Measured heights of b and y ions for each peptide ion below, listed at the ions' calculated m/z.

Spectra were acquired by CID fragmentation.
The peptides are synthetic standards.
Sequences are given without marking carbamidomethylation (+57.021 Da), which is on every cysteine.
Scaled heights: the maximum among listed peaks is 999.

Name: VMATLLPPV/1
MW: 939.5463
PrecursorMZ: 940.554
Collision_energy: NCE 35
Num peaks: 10
312.192 999 y3
403.201 20 b4
425.276 87 y4
516.285 54 b5
629.369 871 b6
639.408 19 y6
710.445 29 y7
726.422 59 b7
823.475 287 b8
841.485 48 y8

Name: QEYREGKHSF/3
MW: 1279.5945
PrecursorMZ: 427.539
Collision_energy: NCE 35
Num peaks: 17
166.086 40 y1
253.118 45 y2
258.108 43 b2
259.640 5 y4^2
288.150 73 y5^2
289.140 4 b4^2
353.661 11 b5^2
382.172 23 b6^2
390.177 20 y3
430.722 8 y7^2
514.749 44 b8^2
518.272 999 y4
558.265 47 b9^2
576.775 51 y9^2
706.315 21 b5
763.337 3 b6
891.432 11 b7

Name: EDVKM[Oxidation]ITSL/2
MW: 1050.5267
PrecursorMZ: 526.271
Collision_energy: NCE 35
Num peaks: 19
219.134 999 y2
245.077 71 b2
310.141 2 b5^2
320.182 602 y3
344.145 92 b3
354.702 3 y6^2
366.683 12 b6^2
404.236 53 y7^2
417.207 75 b7^2
460.723 270 b8^2
472.240 35 b4
580.301 85 y5
619.276 24 b5
708.396 320 y6
732.360 295 b6
807.464 130 y7
833.407 591 b7
920.439 123 b8
922.491 13 y8

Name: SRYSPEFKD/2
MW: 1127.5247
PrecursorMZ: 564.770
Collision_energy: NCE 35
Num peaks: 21
244.140 24 b2
262.140 104 y2
296.148 4 b5^2
318.155 1 y5^2
360.669 11 b6^2
407.204 15 b3
409.208 332 y3
434.203 36 b7^2
443.203 1 y7^2
494.236 146 b4
498.251 42 b8^2
521.254 5 y8^2
538.251 10 y4
591.289 8 b5
635.304 55 y5
720.331 999 b6
722.336 19 y6
867.400 917 b7
885.399 28 y7
995.495 12 b8
1041.500 1 y8

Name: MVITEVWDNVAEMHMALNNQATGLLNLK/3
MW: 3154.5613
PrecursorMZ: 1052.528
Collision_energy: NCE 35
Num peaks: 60
329.218 3 y6^2
344.200 33 b3
374.240 49 y3
379.742 10 y7^2
445.248 19 b4
487.324 43 y4
536.311 7 y10^2
574.291 44 b5
600.408 24 y5
649.875 50 y12^2
657.429 68 y6
673.359 88 b6
685.394 9 y13^2
758.477 105 y7
819.443 71 y15^2
828.381 30 b14^2
829.514 95 y8
859.438 64 b7
884.964 61 y16^2
893.902 23 b15^2
929.420 87 b16^2
949.485 245 y17^2
957.573 62 y9
974.465 34 b8
985.003 188 y18^2
985.962 87 b17^2
1034.537 287 y19^2
1071.616 55 y10
1088.508 38 b9
1091.559 174 y20^2
1100.005 36 b19^2
1149.073 430 y21^2
1164.035 75 b20^2
1185.659 94 y11
1187.577 210 b10
1199.553 68 b21^2
1242.112 999 y22^2
1258.614 67 b11
1278.588 42 b23^2
1291.646 545 y23^2
1298.743 92 y12
1335.130 54 b24^2
1356.168 275 y24^2
1369.780 62 y13
1387.656 69 b12
1391.672 74 b25^2
1406.692 518 y25^2
1448.693 14 b26^2
1463.234 98 y26^2
1500.820 19 y14
1505.235 38 b27^2
1512.768 22 y27^2
1518.697 25 b13
1637.879 16 y15
1655.756 15 b14
1768.920 9 y16
1786.796 6 b15
1857.833 6 b16
1968.999 7 y18
1970.917 10 b17

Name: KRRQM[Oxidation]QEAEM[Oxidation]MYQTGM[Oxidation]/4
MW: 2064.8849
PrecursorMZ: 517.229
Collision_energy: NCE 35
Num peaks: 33
166.053 117 y1
221.156 1 b3^2
223.075 46 y2
239.471 3 b5^3
282.157 1 b6^3
285.185 4 b4^2
285.203 4 b2
324.122 59 y3
325.171 14 b7^3
348.850 18 b8^3
391.865 51 b9^3
440.876 849 b10^3
441.304 849 b3
452.181 154 y4
484.557 325 b11^3
487.253 26 b7^2
538.911 345 b12^3
581.597 212 b13^3
587.293 281 b9^2
615.244 381 y5
615.280 381 b14^3
634.287 999 b15^3
660.811 359 b10^2
716.398 6 b5
726.331 274 b11^2
746.285 113 y6
807.863 16 b12^2
871.892 8 b13^2
891.352 1 y14^2
893.320 7 y7
922.416 1 b14^2
969.402 1 y15^2
1022.363 1 y8

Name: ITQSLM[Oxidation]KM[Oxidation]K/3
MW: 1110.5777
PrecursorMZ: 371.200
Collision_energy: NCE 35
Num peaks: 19
147.113 28 y1
215.139 117 b2
285.143 16 y4^2
294.148 24 y2
341.685 45 y5^2
343.198 99 b3
385.201 51 y6^2
409.726 42 b7^2
422.243 18 y3
430.230 20 b4
449.230 675 y7^2
483.243 70 b8^2
499.754 999 y8^2
543.314 6 b5
569.279 15 y4
682.363 4 y5
690.349 1 b6
769.395 10 y6
818.444 2 b7

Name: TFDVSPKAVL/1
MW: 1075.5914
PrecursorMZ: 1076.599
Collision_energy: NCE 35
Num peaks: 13
364.150 17 b3
430.302 25 y4
463.219 5 b4
527.355 405 y5
550.251 39 b5
614.387 100 y6
647.304 11 b6
713.456 142 y7
775.398 38 b7
828.483 277 y8
846.436 462 b8
945.504 999 b9
975.551 3 y9